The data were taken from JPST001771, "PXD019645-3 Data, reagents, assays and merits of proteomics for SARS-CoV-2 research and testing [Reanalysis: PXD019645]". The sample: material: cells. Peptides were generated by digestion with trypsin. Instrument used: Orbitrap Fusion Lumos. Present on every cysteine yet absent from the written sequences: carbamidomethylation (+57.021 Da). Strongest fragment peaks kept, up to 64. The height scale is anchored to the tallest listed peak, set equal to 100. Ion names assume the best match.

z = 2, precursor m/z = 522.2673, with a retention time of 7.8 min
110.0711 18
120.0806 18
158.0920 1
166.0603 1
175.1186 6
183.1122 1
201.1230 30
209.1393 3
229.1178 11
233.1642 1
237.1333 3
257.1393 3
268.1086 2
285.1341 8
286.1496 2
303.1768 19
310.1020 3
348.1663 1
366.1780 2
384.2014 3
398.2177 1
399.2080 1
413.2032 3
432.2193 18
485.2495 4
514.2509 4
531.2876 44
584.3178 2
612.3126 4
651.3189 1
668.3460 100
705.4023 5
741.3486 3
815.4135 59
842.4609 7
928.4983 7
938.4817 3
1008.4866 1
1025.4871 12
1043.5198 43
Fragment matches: 175.1186 y1 +R | 303.1768 y2 +Q | 432.2193 y3 +E | 531.2876 y4 +V | 668.3460 y5 +H | 815.4135 y6 +F | 928.4983 y7 +L | 229.1178 b2 +DL | 612.3126 b5 +FHV | 741.3486 b6 +E | 158.0920 y1-NH3 | 286.1496 y2-NH3 | 257.1393 y4-H2O++ | 651.3189 y5-NH3 | 399.2080 y6-H2O++ | 201.1230 a2 | 584.3178 a5 | 1043.5198 parent | 209.1393 int(HV-CO) | 237.1333 int(HV) | 285.1341 int(FH) | 348.1663 int(HVE-H2O) | 366.1780 int(HVE) | 384.2014 int(FHV) | 398.2177 int(LFH) | 110.0711 Imm-H | 120.0806 Imm-F
Proposed sequence: DLFHVEQR
Conf.: 99%
Formula: C46H70N14O14
Intensity explained: 89%
Precursor neutral mass: 1042.520 Da
Residues the ladder does not order: none